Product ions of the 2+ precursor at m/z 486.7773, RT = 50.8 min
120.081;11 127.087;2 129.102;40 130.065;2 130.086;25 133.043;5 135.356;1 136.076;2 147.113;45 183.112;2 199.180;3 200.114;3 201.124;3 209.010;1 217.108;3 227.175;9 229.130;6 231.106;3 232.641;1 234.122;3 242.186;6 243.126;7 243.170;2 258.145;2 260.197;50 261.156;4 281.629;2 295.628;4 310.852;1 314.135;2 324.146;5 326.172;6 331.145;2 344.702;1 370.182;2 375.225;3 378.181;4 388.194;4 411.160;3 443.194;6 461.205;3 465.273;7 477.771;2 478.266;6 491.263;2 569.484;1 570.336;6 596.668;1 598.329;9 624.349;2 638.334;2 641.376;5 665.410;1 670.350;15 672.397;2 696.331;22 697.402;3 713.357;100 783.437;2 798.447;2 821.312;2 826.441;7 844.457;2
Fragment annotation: 129.102 (y1-18), 130.086 (y1-17), 147.113 (y1), 200.114 (b1), 234.122 (b4-18(2+)), 242.186 (y2-18), 243.126 (b4(2+)), 243.170 (y2-17), 260.197 (y2), 326.172 (int PLD), 370.182 (b3-18), 375.225 (y3), 388.194 (b3), 477.771 (parent-18(2+)), 478.266 (parent-17(2+)), 570.336 (a5), 598.329 (b5), 672.397 (y6), 696.331 (b6-17), 713.357 (b6), 798.447 (a7), 826.441 (b7)
Peptide candidates:
#1 [+43.0058]-RTSPLDLK: 85%
#2 another sequence or form: 15%
PTMs: carbamylation on the N-terminus; Chemical formula: C41H73N13O14; Calculated mass: 971.5400 Da; Bonds covered: 7 of 7; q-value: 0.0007; Observed mass: 971.540 Da; Order taken from the database: none

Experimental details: The protease used was trypsin. The mass spectrometer used was Orbitrap Exploris 480, with HCD as the fragmentation method.